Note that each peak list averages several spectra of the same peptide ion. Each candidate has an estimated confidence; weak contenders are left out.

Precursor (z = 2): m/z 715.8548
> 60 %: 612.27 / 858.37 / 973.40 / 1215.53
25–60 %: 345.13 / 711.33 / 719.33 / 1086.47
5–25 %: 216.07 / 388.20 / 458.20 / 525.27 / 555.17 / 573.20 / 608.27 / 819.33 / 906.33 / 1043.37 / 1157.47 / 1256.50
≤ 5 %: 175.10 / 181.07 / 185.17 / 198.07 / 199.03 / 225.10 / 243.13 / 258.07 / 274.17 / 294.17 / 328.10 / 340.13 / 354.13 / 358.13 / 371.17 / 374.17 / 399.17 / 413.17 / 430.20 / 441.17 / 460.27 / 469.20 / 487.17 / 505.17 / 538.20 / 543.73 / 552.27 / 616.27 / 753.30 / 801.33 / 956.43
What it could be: {"SQELDFVSHNVR": "99%"}
Modified residues: none | Molecular formula: C61H95N19O21 | Theoretical neutral mass: 1429.6950 Da | Explained intensity: 88% | Stretches of unproven order: S1-Q2
Peak identities: 175.10: y1, 198.07: b2-H2O, 199.03: b2-NH3, 216.07: b2, 274.17: y2, 328.10: b3-NH3, 345.13: b3, 371.17: y3-NH3, 388.20: y3, 430.20: a4, 441.17: b4-NH3, 458.20: b4, 487.17: y8++, 525.27: y4, 543.73: y9++, 555.17: b5-H2O, 573.20: b5, 608.27: y10++, 612.27: y5, 711.33: y6, 801.33: b7-H2O, 819.33: b7, 858.37: y7, 906.33: b8, 956.43: y8-NH3, 973.40: y8, 1043.37: b9, 1086.47: y9, 1157.47: b10, 1215.53: y10, 1256.50: b11

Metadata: This sample is of Rattus norvegicus origin. Fragmentation | CID. Fragment m/z values are accurate only to about 0.5.